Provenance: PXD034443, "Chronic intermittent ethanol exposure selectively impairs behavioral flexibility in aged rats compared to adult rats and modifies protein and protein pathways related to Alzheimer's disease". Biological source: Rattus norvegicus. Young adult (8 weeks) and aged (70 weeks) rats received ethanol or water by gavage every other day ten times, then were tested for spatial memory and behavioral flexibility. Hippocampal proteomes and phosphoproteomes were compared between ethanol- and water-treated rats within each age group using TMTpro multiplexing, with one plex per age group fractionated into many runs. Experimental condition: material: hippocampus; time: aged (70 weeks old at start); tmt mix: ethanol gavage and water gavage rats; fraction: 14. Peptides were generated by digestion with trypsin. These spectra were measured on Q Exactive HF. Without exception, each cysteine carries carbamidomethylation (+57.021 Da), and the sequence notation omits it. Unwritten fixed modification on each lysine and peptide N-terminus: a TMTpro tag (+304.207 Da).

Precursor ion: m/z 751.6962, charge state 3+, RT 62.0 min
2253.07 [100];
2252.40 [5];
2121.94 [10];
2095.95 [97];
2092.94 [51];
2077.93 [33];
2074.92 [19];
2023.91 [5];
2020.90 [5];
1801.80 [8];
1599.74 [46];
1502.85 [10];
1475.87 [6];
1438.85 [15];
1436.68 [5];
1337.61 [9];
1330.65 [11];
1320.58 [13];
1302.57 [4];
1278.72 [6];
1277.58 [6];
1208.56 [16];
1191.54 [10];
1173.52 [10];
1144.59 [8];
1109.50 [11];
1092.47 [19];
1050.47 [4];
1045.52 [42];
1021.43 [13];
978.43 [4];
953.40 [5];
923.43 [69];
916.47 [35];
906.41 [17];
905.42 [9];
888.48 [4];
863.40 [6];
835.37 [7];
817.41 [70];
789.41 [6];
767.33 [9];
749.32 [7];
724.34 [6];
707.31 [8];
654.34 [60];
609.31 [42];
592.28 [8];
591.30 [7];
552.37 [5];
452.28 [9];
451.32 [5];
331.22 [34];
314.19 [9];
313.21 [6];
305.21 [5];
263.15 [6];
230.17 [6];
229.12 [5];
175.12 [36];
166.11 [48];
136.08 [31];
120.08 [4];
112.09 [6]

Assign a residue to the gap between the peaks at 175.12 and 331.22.
Delta = 156.10; match: arginine (R) (residue mass 156.10).

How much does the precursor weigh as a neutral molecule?
Mass (neutral) 2252.067 Da, computed as (m/z − 1.00728) × 3.

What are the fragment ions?
y1+ +R at 175.12; y2+ +R at 331.22; y2++ at 166.11; y4+ +YD at 609.31; y5+ +D at 724.34; y7+ +AQ at 923.43; y9+ +AD at 1109.50; y10+ +V at 1208.56; y11+ +E at 1337.61; y12+ +V at 1436.68; y13+ +Y at 1599.74; y15+ +SD at 1801.80; b1+ +F at 452.28; b3+ +SD at 654.34; b4+ +Y at 817.41; b5+ +V at 916.47; b6+ +E at 1045.52; b7+ +V at 1144.59; b9+ +AD at 1330.65; y2-H2O+ at 313.21; y2-NH3+ at 314.19; y4-H2O+ at 591.30; y4-NH3+ at 592.28; y5-NH3+ at 707.31; y6-NH3+ at 835.37; y7-H2O+ at 905.42; y7-NH3+ at 906.41; y8-NH3+ at 1021.43; y9-NH3+ at 1092.47; y10-NH3+ at 1191.54; y11-NH3+ at 1320.58; a4+ at 789.41; a5+ at 888.48; precursor+ at 2253.07; int(VE) at 229.12; Imm-R-NH3 at 112.09; Imm-F at 120.08; Imm-Y at 136.08; whole tag at 305.21

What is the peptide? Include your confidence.
FSDYVEVADAQDYDRR
Assignment confidence: 0.99
Other candidates: none found